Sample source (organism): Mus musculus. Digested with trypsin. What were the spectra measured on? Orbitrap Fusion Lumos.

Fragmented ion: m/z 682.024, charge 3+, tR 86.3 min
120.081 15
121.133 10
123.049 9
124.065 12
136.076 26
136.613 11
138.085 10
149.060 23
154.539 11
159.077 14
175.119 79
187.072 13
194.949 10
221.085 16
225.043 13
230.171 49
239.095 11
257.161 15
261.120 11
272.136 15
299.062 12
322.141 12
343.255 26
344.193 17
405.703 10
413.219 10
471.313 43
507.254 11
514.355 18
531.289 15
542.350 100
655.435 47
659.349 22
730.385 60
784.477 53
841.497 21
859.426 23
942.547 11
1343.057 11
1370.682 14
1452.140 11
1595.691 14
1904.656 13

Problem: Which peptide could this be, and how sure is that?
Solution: [+229.1629]-LQALEGENTEAQELNR
Assignment confidence: 99%

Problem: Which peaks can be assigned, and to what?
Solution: 159.08 internal EG-CO, 175.12 y1, 187.07 internal EG, 230.17 whole tag, 272.14 y2-NH3, 343.26 b1, 471.31 b2, 514.36 a3, 531.29 y4, 542.35 b3, 655.44 b4, 659.35 y5, 730.39 y6, 784.48 b5, 841.50 b6, 859.43 y7

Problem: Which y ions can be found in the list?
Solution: y1, y4, y5, y6 and y7.

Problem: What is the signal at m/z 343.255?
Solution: m/z 343.255 corresponds to b1, i.e. the first residue (L), charge 1+.